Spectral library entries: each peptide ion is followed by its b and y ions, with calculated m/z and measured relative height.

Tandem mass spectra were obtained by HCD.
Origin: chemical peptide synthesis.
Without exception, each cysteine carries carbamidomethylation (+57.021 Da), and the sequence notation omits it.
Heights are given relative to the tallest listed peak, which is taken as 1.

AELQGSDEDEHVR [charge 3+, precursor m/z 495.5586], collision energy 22
175.119[0.02] y1
201.087[0.51] b2
314.171[0.14] b3
392.683[0.04] y6++
442.230[0.05] b4
450.196[0.06] y7++
493.712[0.08] y8++
522.223[0.90] y9++
540.289[0.03] y4
586.252[0.45] y10++
642.794[1.00] y11++
655.316[0.03] y5
707.316[0.05] y12++
899.385[0.03] y7
1043.439[0.12] y9

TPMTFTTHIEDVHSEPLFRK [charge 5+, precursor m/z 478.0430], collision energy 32
147.113[0.10] y1
199.108[0.25] b2
225.645[0.02] y3++
282.187[0.01] y4++
303.214[0.09] y2
330.148[0.15] b3
330.713[0.65] y5++
338.522[0.30] y8+++
371.545[0.47] y9+++
431.196[0.06] b4
438.751[0.15] y7++
450.282[0.80] y3
459.213[0.07] b8++
490.596[0.01] y12+++
507.280[0.38] y8++
533.249[0.04] b14+++
536.283[0.33] y13+++
556.814[0.40] y9++
563.366[0.21] y4
569.965[0.10] y14+++
576.263[0.05] b15+++
578.264[0.16] b5
603.648[0.22] y15+++
614.328[0.11] y10++
637.790[0.06] b11++
652.671[0.22] y16+++
660.419[1.00] y5
678.849[0.23] y11++
686.353[0.27] y17+++
695.331[0.05] b18+++
730.033[0.03] y18+++
735.391[0.21] y12++
789.462[0.17] y6
803.920[0.20] y13++
854.444[0.09] y14++
876.494[0.55] y7
904.968[0.08] y15++
1013.553[0.06] y8
1356.691[0.01] y11

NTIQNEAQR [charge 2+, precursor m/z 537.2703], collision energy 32
175.119[0.09] y1
216.098[0.29] b2
303.178[0.05] y2
329.182[0.07] b3
373.183[0.02] y6++
374.215[0.14] y3
429.725[0.01] y7++
503.257[0.10] y4
617.300[0.48] y5
745.359[1.00] y6
858.443[0.51] y7
959.490[0.01] y8

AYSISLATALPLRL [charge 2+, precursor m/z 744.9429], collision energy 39
235.108[0.70] b2
288.203[0.11] y2
322.140[0.53] b3
401.287[0.03] y3
435.224[0.03] b4
498.340[1.00] y4
522.256[0.03] b5
611.424[0.36] y5
682.461[0.37] y6
783.509[0.66] y7
854.546[0.96] y8
967.630[0.38] y9
1054.662[0.94] y10
1167.746[0.11] y11
1254.778[0.22] y12

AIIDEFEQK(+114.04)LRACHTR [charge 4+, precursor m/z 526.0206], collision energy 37
175.119[0.31] y1
185.128[0.29] b2
276.167[0.05] y2
413.239[0.06] b4
457.243[0.18] y7++
520.600[0.05] y11+++
578.312[0.22] y8++
642.341[0.50] y9++
644.293[0.06] y5
706.862[0.69] y10++
780.397[0.66] y11++
844.925[0.59] b13++
902.431[1.00] y13++

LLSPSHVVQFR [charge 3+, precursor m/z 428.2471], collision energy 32
175.119[0.21] y1
227.175[0.26] b2
314.207[0.02] b3
322.187[0.09] y2
393.224[0.70] y6++
436.741[0.30] y7++
450.246[0.25] y3
485.267[0.51] y8++
528.783[0.60] y9++
549.314[1.00] y4
585.325[0.04] y10++
648.383[0.93] y5
785.442[0.31] y6
872.474[0.41] y7
969.526[0.10] y8

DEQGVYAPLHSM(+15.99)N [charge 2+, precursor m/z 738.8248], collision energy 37
133.061[0.10] y1
245.077[0.75] b2
280.096[0.13] y2
357.666[0.04] y6++
367.128[0.13] y3
373.135[0.35] b3
430.157[0.92] b4
504.187[0.83] y4
529.225[0.08] b5
617.271[0.09] y5
714.324[1.00] y6
785.361[0.30] y7
948.424[0.24] y8
1047.493[0.03] y9
1104.514[0.06] y10

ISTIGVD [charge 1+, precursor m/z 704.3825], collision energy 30
201.123[0.13] b2
233.113[0.20] y2
290.135[0.26] y3
302.171[0.89] b3
403.219[1.00] y4
415.255[0.63] b4
472.277[0.72] b5
504.266[0.52] y5
571.345[0.89] b6
591.298[0.13] y6

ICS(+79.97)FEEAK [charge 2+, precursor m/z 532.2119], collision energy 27
147.113[0.24] y1
218.150[0.45] y2
274.122[0.55] b2
441.120[0.06] b3
475.670[1.00] y7++
476.235[0.18] y4
623.304[0.26] y5
717.231[0.05] b5
790.302[0.82] y6
846.274[0.04] b6
950.333[0.82] y7

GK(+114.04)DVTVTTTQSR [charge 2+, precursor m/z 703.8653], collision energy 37
175.119[0.08] y1
262.151[0.04] y2
300.167[0.12] b2
390.210[0.05] y3
415.194[0.16] b3
491.257[0.09] y4
514.262[0.04] b4
592.305[0.14] y5
693.353[0.58] y6
792.421[0.41] y7
893.469[1.00] y8
992.537[0.53] y9
1107.564[0.83] y10

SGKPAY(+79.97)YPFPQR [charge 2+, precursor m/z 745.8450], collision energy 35
175.119[0.09] y1
273.156[0.03] b3
370.208[0.03] b4
400.230[0.30] y3
547.299[0.02] y4
609.771[0.20] y9++
644.352[0.38] y5
673.818[0.02] y10++
684.275[0.02] b6
807.415[0.18] y6
1050.444[0.19] y7
1121.482[0.22] y8
1218.534[1.00] y9